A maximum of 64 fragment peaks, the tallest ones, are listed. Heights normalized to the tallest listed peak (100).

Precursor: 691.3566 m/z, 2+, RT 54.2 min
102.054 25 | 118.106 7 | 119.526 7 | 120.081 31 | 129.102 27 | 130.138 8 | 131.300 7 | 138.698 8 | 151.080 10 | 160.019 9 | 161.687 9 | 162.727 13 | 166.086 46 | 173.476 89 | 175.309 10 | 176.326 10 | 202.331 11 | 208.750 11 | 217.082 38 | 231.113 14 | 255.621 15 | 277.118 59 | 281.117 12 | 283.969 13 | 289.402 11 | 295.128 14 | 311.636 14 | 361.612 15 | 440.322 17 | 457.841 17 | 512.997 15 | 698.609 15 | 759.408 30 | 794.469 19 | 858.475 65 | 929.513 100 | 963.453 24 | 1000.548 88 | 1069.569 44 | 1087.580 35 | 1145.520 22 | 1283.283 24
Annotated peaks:
  166.086 y1
  295.128 y2
  440.322 b4
  759.408 b7
  858.475 b8
  929.513 b9
  1000.548 b10
  1087.580 b11
  277.118 y2-18
  1069.569 b11-18
  217.082 int(SE)
  102.054 imm. E
  120.081 imm. F
Putative peptide: KVVIGM[Oxidation]DVAASEF
Estimated probability: 0.99
Close rivals: n/a
Modifications: oxidation on M6
Mass error: +2.0 ppm
Explained intensity: 56%
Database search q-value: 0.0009

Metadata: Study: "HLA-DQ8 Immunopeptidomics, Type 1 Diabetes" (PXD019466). The sample comes from Homo sapiens. Experimental condition: material: B lymphoblastoid cells (EBV-transformed), HLA-DQ8 immunopurified peptides; extract: anti-HLA-DQ immunoaffinity, acid elution. No protease step here; the peptides were measured undigested. Instrument | Orbitrap Fusion.